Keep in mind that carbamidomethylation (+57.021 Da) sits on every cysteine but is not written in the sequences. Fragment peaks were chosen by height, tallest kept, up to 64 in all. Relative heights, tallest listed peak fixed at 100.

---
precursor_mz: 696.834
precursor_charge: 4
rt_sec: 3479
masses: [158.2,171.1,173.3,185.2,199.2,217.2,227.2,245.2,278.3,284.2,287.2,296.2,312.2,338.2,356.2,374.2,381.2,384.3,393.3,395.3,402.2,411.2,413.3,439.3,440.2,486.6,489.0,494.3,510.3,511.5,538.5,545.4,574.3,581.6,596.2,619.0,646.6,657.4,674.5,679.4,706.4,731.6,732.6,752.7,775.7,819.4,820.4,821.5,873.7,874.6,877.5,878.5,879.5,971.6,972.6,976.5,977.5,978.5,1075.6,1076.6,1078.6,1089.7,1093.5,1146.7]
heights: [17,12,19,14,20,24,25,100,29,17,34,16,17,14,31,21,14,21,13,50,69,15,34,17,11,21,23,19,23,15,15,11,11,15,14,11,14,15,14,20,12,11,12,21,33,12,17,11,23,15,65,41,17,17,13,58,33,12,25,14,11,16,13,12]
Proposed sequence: ESITVGWHEPVSN[Deamidated]GGSAVVGYHLEMK
Match confidence: more likely than not
Assigned peaks:
* 278.3 = y2+
* 657.4 = y5+
* 877.5 = y7+
* 439.3 = y7++
* 976.5 = y8+
* 1075.6 = y9+
* 538.5 = y9++
* 1146.7 = y10+
* 674.5 = y13++
* 775.7 = y15++
* 873.7 = y17++
* 752.7 = y21+++
* 217.2 = b2+
* 312.2 = b3-H2O+
* 413.3 = b4-H2O+
* 878.5 = y7+ M+1
* 977.5 = y8+ M+1
* 1076.6 = y9+ M+1

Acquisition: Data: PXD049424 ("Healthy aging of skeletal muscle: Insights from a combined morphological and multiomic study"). Source organism: Homo sapiens. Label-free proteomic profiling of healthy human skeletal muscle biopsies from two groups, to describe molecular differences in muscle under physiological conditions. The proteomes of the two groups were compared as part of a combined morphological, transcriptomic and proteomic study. Sample details: material: skeletal muscle biopsy; clinical group: healthy (no neuromuscular disorder); extract: whole tissue protein lysate, tryptic digest. Proteolytic enzyme: trypsin. Acquisition: HCD on Orbitrap Fusion Lumos. Fragments were measured at unit resolution, so match them within 0.5 m/z.